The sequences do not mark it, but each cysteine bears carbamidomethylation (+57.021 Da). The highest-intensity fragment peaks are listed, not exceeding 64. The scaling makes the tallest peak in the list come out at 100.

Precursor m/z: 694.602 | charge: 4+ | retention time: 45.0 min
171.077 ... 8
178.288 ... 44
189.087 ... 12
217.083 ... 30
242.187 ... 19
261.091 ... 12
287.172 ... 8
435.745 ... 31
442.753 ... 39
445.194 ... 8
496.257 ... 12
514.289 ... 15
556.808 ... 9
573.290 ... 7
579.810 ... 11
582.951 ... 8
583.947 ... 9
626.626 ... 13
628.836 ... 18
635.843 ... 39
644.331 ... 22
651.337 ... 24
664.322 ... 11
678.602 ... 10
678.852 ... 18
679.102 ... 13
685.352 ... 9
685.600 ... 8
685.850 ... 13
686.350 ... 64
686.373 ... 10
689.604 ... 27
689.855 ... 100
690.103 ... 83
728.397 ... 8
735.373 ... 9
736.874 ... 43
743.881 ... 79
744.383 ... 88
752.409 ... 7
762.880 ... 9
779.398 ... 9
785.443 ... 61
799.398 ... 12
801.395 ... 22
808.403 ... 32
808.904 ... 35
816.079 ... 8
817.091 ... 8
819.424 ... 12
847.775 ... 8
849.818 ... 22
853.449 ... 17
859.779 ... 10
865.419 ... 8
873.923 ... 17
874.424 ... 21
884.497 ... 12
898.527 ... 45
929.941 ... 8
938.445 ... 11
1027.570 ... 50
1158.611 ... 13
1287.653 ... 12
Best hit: TDLDKLVIEM[Oxidation]ETN[Deamidated]GTIDPEEAIRR
Assignment confidence: firm
Alternatives: none in contention
Explained intensity: 40% | Cleavages seen: 13 of 23 | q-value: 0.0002 | Protein match: DNA-directed RNA polymerase subunit alpha (rpoA, P0A7Z6) | Protein positions: 196-219 | Measured neutral mass: 2774.379 Da | Stretches of unproven order: T1-D2, G14-D17, P18-R24
Interpreted peaks:
171.077 ... 8 none
178.288 ... 44 none
189.087 ... 12 a2
217.083 ... 30 b2
242.187 ... 19 none
261.091 ... 12 none
287.172 ... 8 none
435.745 ... 31 y7^2
442.753 ... 39 none
445.194 ... 8 b4
496.257 ... 12 none
514.289 ... 15 b9^2
556.808 ... 9 none
573.290 ... 7 b5
579.810 ... 11 none
582.951 ... 8 none
583.947 ... 9 none
626.626 ... 13 y16^3
628.836 ... 18 y11^2
635.843 ... 39 none
644.331 ... 22 none
651.337 ... 24 none
664.322 ... 11 y17^3
678.602 ... 10 p-CH4SO^4
678.852 ... 18 p-CH4SO^4 isotope
679.102 ... 13 p-CH4SO^4 2nd isotope
685.352 ... 9 none
685.600 ... 8 none
685.850 ... 13 none
686.350 ... 64 y12^2
686.373 ... 10 b6
689.604 ... 27 none
689.855 ... 100 none
690.103 ... 83 p-H2O^4
728.397 ... 8 none
735.373 ... 9 none
736.874 ... 43 y13^2
743.881 ... 79 none
744.383 ... 88 none
752.409 ... 7 none
762.880 ... 9 none
779.398 ... 9 none
785.443 ... 61 b7
799.398 ... 12 none
801.395 ... 22 y14^2
808.403 ... 32 none
808.904 ... 35 none
816.079 ... 8 y21^3
817.091 ... 8 none
819.424 ... 12 none
847.775 ... 8 none
849.818 ... 22 none
853.449 ... 17 y7-NH3
859.779 ... 10 none
865.419 ... 8 none
873.923 ... 17 none
874.424 ... 21 none
884.497 ... 12 none
898.527 ... 45 b8
929.941 ... 8 none
938.445 ... 11 none
1027.570 ... 50 b9
1158.611 ... 13 none
1287.653 ... 12 none

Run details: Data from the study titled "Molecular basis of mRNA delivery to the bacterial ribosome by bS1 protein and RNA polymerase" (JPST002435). The sample was prepared from Escherichia coli. Protein cleavage by trypsin. Precursors were fragmented using HCD; instrument: Orbitrap Fusion Lumos.